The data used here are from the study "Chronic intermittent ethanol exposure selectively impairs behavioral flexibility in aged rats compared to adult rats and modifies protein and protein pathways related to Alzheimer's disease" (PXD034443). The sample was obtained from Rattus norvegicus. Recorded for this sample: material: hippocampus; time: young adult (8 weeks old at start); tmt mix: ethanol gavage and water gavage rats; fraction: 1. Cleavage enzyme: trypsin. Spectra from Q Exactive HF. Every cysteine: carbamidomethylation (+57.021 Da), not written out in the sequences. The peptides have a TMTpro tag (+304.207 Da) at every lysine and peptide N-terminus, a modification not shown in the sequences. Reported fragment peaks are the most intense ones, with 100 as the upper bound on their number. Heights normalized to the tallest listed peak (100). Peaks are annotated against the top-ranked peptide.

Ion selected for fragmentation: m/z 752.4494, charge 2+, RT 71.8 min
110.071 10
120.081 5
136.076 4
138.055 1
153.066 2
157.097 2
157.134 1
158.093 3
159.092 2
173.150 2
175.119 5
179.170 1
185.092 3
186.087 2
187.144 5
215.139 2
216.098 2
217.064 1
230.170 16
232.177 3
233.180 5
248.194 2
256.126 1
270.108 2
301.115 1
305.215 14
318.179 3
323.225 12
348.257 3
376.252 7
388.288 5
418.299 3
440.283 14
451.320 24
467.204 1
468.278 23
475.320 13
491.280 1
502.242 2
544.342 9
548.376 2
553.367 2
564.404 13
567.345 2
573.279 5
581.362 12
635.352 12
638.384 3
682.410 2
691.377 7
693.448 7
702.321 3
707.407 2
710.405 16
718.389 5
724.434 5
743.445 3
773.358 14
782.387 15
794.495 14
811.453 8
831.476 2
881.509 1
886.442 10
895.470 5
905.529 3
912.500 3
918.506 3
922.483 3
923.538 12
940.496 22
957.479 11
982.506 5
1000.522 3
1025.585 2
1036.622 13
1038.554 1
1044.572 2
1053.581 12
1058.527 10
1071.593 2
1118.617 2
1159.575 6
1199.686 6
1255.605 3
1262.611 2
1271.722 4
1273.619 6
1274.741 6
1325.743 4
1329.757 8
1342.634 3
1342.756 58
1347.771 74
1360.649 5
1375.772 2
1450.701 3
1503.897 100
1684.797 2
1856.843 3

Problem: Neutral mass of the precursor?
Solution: Taking the proton mass 1.00728 off the m/z and then multiplying by 2 gives 1502.884 Da.

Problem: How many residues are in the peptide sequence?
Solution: The peptide has 7 residues.

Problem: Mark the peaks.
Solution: 451.320 is y1 +K, 564.404 is y2 +L, 693.448 is y3 +E, 794.495 is y4 +T, 923.538 is y5 +E, 1036.622 is y6 +I, 468.278 is b1 +Y, 581.362 is b2 +I, 710.405 is b3 +E, 811.453 is b4 +T, 940.496 is b5 +E, 1053.581 is b6 +L, 905.529 is y5-H2O, 922.483 is b5-H2O, 440.283 is a1, 553.367 is a2, 682.410 is a3, 912.500 is a5, 1025.585 is a6, 743.445 is precursor-H2O++, 1503.897 is precursor, 136.076 is Imm-Y, 305.215 is intact tag

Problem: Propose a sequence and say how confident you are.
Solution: YIETELK - high

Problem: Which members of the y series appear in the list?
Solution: y1, y2, y3, y4, y5 and y6.